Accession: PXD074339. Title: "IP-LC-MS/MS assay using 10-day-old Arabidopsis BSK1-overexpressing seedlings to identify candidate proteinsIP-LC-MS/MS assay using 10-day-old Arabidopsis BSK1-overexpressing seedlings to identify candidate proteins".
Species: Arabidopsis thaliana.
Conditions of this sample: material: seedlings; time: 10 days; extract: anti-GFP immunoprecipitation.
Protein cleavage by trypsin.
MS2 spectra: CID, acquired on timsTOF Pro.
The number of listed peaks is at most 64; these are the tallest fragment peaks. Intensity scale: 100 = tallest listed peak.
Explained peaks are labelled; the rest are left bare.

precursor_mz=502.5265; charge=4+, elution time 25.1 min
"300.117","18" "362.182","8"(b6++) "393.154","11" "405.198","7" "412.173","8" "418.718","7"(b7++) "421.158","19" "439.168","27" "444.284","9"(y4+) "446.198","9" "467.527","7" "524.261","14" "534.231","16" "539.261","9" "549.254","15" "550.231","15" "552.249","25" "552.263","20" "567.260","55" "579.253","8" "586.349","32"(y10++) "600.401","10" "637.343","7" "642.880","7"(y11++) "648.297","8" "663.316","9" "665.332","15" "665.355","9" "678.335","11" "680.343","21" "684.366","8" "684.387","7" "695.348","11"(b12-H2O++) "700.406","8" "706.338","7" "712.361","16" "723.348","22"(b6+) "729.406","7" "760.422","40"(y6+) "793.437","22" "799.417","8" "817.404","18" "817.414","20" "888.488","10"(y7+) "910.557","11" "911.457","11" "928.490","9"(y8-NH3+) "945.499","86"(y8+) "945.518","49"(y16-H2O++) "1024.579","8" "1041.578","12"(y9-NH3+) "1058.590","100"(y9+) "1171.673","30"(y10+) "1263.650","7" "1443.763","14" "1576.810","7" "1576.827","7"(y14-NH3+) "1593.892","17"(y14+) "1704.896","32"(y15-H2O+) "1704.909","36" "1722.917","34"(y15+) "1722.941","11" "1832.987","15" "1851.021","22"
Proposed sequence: VK(+57.02)EGDHIIIGQC(+57.02)RPLSK (0.25); (+57.02)-VKEGDHIIIGQC(+57.02)RPLSK (0.25); (+57.02)-VKEGDHLIIGQC(+57.02)RPLSK (0.25); VKEGDH(+57.02)IIIGQC(+57.02)RPLSK (0.10)
Precursor neutral mass: 2006.077 Da